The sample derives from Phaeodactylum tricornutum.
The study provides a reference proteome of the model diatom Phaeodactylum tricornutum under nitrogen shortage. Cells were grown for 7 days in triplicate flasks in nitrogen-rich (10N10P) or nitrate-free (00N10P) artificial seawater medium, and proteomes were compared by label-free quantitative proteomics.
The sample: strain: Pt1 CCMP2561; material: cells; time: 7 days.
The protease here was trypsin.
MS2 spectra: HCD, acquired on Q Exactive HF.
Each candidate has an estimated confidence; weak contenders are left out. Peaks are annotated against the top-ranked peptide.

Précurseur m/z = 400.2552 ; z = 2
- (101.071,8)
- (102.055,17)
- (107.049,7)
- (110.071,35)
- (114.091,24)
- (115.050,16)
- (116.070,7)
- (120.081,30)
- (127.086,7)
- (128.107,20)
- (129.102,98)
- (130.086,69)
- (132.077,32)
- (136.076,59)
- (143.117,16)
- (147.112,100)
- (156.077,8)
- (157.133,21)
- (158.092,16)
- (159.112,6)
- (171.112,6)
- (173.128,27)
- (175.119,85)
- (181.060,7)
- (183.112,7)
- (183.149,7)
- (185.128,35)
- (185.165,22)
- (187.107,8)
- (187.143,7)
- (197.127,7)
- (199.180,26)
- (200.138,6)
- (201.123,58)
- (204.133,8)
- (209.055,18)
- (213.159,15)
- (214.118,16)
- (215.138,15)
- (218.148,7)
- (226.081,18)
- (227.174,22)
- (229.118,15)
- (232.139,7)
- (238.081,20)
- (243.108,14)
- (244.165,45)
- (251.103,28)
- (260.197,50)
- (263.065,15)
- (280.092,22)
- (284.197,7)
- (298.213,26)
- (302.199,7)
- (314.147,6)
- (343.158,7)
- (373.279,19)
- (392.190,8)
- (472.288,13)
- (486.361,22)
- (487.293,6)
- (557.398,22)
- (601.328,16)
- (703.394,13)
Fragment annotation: 147.112: y1 +K | 260.197: y2 +I | 373.279: y3 +L | 486.361: y4 +L | 557.398: y5 +A | 243.108: b2 +NQ | 314.147: b3 +A | 129.102: y1-H2O | 130.086: y1-NH3 | 226.081: b2-NH3 | 298.213: internal ALL | 101.071: Imm-Q
Top hit: NQALLIK
Match probability: 0.98
Other contenders: -
Modified residues: none | Molecular formula: C36H66N10O10 | Monoisotopic mass: 798.4963 Da | Intensity explained: 32% | Backbone bonds with an ion: 5 of 6 | Species: Phaeodactylum tricornutum | Measured neutral mass: 798.496 Da